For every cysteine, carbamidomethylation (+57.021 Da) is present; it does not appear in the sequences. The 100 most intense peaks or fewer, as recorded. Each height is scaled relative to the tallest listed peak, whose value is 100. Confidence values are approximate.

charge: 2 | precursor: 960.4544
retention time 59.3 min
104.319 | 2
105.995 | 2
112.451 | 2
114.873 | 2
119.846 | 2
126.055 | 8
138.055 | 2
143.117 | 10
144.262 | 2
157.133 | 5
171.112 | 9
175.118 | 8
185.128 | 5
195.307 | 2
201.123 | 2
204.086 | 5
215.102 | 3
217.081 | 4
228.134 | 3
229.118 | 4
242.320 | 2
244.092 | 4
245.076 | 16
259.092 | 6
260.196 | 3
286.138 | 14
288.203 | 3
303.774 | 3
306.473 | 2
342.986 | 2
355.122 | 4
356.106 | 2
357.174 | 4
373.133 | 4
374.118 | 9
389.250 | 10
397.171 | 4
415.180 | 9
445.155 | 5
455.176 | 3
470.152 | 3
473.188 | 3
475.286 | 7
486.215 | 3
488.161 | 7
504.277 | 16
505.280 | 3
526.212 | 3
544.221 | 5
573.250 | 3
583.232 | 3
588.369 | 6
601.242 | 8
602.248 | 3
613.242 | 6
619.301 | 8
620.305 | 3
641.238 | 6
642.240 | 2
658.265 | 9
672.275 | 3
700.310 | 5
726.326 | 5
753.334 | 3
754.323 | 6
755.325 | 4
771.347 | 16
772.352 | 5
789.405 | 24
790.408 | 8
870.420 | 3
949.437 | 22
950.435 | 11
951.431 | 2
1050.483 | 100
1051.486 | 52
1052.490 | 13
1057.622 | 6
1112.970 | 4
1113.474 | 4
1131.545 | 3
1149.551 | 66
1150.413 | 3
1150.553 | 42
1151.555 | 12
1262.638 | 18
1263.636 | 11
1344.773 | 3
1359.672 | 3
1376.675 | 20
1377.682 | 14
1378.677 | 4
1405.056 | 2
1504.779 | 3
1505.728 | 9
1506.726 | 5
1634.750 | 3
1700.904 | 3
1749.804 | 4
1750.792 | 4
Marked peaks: a2 143.117, b2 171.112, y1 175.118, internal VT 201.123, internal VD 215.102, internal DT 217.081, internal NL 228.134, internal LD 229.118, internal EN 244.092, internal DE 245.076, internal EE 259.092, b3 286.138, y2 288.203, internal EEN-H2O 355.122, internal DEE-H2O 356.106, internal ENL 357.174, internal EEN 373.133, internal DEE 374.118, y3 389.250, b4-H2O 397.171, b4 415.180, internal VDEE 473.188, internal EENL 486.215, internal DEEN 488.161, y4 504.277, y4 isotope 505.280, b5-H2O 526.212, b5 544.221, y5 619.301, y5 isotope 620.305, b6-NH3 641.238, b6-NH3 isotope 642.240, b6 658.265, b7-H2O 753.334, b7-NH3 754.323, b7-NH3 isotope 755.325, b7 771.347, b7 isotope 772.352, y7 789.405, y7 isotope 790.408, b8 870.420, y8 949.437, y8 isotope 950.435, y8 2nd isotope 951.431, y9 1050.483, y9 isotope 1051.486, y9 2nd isotope 1052.490, y10-H2O 1131.545, y10 1149.551, y10 isotope 1150.553, y10 2nd isotope 1151.555, y11 1262.638, y11 isotope 1263.636, y12 1376.675, y12 isotope 1377.682, y12 2nd isotope 1378.677, y13 1505.728, y13 isotope 1506.726, y14 1634.750, y15 1749.804
First choice: AVDEENLVTCGLDDTIR (confident, 99%)
PTMs: only the fixed ones | Formula: C78H130N22O32S | Error: +0.0 ppm | Explained intensity: 83% | Bonds covered: 14 of 16 | Order not shown by the fragments: A1-V2, G11-L12

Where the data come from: organism=Actinia fragacea. The sample: extract: SDT buffer protein extract, trypsin digest. Peptides were produced with trypsin as the protease. The spectra were recorded on Q Exactive HF.